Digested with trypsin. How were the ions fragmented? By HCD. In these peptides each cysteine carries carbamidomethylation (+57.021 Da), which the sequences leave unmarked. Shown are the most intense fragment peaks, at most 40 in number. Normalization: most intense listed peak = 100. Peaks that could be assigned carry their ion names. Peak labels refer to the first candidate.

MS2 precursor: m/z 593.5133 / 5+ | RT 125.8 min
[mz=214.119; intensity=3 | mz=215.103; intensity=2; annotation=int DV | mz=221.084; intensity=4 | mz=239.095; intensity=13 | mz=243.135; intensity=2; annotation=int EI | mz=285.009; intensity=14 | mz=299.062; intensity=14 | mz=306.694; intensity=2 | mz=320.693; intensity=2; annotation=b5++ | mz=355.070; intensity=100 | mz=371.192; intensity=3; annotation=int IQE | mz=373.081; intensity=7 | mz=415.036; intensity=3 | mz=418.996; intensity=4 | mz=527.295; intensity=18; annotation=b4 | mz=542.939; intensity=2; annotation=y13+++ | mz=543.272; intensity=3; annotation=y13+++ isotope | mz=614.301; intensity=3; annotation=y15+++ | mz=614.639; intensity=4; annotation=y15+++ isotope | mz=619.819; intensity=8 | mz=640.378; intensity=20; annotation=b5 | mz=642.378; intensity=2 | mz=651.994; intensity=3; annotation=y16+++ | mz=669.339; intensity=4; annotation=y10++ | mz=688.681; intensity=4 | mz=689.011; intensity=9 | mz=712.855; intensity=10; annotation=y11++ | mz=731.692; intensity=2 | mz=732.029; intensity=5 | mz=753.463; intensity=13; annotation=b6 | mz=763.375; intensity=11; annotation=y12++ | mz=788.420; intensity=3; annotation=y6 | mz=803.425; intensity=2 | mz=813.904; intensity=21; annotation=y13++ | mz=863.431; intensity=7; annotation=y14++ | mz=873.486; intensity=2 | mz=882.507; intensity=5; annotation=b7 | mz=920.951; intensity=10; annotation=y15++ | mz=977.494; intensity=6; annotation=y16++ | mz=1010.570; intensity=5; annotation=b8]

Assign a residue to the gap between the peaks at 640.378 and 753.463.
Here the gap is 113.085, a match for leucine or isoleucine (L/I) with its residue mass of 113.084.

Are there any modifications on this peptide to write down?
None to report.

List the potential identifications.
* RIQEIIEQLDVTTSEYEKEKLNER: 99%

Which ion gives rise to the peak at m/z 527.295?
At m/z 527.295: b4, corresponding to the first 4 residues (RIQE), charge 1+.

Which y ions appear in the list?
y6, y10, y11, y12, y13, y14, y15 and y16.

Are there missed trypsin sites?
3 missed, following R1, K18 and K20.